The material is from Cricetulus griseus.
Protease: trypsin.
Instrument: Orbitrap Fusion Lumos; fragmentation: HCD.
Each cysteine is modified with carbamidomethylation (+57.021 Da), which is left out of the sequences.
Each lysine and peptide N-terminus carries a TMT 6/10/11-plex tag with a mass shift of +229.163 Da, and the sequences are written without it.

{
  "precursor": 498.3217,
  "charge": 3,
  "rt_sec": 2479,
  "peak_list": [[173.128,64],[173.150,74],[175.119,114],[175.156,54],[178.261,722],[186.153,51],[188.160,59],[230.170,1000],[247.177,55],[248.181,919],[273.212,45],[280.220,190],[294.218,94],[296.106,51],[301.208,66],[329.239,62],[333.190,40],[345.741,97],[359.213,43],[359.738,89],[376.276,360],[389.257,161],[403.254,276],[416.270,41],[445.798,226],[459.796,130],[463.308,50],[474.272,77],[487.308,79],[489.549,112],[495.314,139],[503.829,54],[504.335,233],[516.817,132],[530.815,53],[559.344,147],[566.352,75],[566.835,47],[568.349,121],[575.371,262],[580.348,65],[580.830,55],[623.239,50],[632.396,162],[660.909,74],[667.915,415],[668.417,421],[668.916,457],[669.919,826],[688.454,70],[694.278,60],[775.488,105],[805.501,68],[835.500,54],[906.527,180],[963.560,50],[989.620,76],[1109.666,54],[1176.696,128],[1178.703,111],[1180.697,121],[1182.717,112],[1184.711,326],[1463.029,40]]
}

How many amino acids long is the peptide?
7 residues.

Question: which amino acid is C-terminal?
K (lysine).

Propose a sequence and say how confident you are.
#1 KMSLAQK (99%)

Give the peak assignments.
{"cleaved tag": 230.17, "y(1)": 376.28, "b(3)^2": 403.25, "y(3)": 575.37, "y(2)": 504.34, "y(6)": 906.53, "b(6)^2": 559.34, "b(5)^2": 495.31, "b(4)^2": 459.80, "y(5)": 775.49, "b(1)^2": 294.22, "b(2)^2": 359.74, "y(2)-NH3": 487.31, "b(5)": 989.62, "y(4)": 688.45, "b(3)": 805.50}

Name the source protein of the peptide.
Large ribosomal subunit protein uL18 (LOC100756946, A0A9J7JCU4), residues 301 to 307 (shared; other genes: 6).

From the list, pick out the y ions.
y1, y2, y3, y4, y5 and y6.